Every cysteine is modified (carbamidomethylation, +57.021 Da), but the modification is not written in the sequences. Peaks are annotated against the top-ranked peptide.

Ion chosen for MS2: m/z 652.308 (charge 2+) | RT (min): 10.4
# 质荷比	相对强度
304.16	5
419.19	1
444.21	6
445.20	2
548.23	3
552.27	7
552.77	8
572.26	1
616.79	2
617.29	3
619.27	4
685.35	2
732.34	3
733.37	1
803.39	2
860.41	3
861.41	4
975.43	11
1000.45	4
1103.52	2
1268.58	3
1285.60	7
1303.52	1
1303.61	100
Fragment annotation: {"y2": 304.16, "y3": 419.19, "y4": 548.23, "y5": 619.27, "y6": 732.34, "y7": 803.39, "y8": 860.41, "y9": 975.43, "y10": 1103.52, "y10(2+)": 552.27, "y11(2+)": 616.79, "b4": 444.21, "b6": 572.26, "b7": 685.35, "b10": 1000.45, "precursor": 1303.61, "y10(2+)+i": 552.77, "y11(2+)+i": 617.29}
Match: AEKDGAIAEDER [99%]
Mods: none
Chemical formula: C52H86N16O23
Calculated mass: 1302.6052 Da
Bond coverage: 10 of 11
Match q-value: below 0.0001
From protein: Ribosome-recycling factor (frr, B8GWS0)
Taxon: Caulobacter vibrioides
Measured neutral mass: 1302.601 Da
Order not fixed by the main ion series: E11-R12

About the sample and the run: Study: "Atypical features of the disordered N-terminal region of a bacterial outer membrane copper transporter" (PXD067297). The specimen is from Caulobacter vibrioides NA1000. Sample details: strain: NA1000; medium: PYE. Peptides were produced with trypsin as the protease. The spectra were recorded on timsTOF Pro.